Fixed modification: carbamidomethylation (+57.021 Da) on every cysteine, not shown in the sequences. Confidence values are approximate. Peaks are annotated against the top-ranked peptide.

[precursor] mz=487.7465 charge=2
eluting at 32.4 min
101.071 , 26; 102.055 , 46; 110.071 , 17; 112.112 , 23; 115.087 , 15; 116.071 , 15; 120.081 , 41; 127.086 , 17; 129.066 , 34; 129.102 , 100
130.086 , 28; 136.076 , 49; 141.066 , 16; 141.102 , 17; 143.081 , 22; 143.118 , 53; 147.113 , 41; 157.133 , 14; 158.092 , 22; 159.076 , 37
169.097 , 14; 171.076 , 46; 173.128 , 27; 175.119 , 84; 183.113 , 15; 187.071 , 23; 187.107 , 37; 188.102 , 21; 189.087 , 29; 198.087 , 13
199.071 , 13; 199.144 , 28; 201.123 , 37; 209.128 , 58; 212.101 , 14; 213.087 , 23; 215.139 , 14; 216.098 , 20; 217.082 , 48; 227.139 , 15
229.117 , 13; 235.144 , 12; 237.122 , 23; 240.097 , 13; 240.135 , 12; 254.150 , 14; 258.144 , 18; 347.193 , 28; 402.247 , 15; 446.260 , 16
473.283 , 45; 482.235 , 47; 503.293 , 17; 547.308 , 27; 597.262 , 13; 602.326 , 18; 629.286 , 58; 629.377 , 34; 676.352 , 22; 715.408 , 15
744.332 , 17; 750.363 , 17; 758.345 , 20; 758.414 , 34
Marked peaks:
ion	m/z
Imm-E	102.055
y1-NH3	158.092
y1	175.119
a2	189.087
b2-H2O	199.071
b2	217.082
y3	402.247
y4	473.283
y6	629.377
y7	758.414
Putative peptide: TDEGVANLR
Probability correct: 99%
Molecular formula: C39H67N13O16
Calculated mass: 973.4829 Da
Error: -4.5 ppm
Matched intensity: 21%
Backbone bonds with an ion: 5 of 8
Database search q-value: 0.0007
Protein: Methylenetetrahydrofolate reductase (NAD(P)H) (D9Q98_005757, A0A9D4TMM2)

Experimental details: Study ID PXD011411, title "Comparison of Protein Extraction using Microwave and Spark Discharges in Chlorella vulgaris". Organism of origin: Chlorella vulgaris. Recorded for this sample: material: whole cells; treatment: spark discharge; extract: pellet; time: directly processed. The protease used was trypsin. The fragmentation method was HCD, and the measurements were made on Q Exactive.